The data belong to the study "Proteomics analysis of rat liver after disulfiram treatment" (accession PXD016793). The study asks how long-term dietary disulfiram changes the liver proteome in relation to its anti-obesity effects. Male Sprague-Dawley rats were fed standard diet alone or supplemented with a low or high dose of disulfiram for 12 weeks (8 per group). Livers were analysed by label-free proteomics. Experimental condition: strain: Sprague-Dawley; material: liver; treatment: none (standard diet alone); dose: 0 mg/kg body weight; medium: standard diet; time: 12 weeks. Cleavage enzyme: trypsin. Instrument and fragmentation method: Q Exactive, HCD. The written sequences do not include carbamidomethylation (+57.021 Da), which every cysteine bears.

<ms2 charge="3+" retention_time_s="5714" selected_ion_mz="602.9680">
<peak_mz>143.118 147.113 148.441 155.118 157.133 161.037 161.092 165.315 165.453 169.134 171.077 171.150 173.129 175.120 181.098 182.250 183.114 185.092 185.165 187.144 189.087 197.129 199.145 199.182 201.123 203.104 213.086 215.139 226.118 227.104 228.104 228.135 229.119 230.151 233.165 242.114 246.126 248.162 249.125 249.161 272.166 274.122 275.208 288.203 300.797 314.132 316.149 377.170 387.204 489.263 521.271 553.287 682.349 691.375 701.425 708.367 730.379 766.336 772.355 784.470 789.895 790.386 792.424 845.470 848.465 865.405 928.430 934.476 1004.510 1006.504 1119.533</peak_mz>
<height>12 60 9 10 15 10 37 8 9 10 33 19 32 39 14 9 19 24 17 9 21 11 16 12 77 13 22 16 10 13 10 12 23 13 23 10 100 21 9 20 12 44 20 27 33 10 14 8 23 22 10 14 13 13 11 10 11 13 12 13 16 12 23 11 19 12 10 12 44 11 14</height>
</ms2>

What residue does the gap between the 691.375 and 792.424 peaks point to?
A gap of 101.049 fits threonine (T), residue mass 101.048.

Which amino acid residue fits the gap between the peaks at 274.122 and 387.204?
The residue matching the gap of 113.082 is leucine or isoleucine (L/I), residue mass 113.084.

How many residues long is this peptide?
The peptide is 16 residues long.

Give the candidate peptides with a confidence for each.
CLLTTVDPDTGIMDKK (very likely, 90%)

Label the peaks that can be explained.
147.113  y1
246.126  a2
274.122  b2
275.208  y2
314.132  int(PDT)
316.149  int(TVD)
387.204  b3
521.271  y4
691.375  y6
792.424  y7
1004.510  y9
1119.533  y10

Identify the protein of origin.
RCG20363, isoform CRA_a (Mtarc1, A6JGP5), residues 276 to 291; number of other genes with the same peptide: 1.

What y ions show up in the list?
y1, y2, y4, y6, y7, y9 and y10.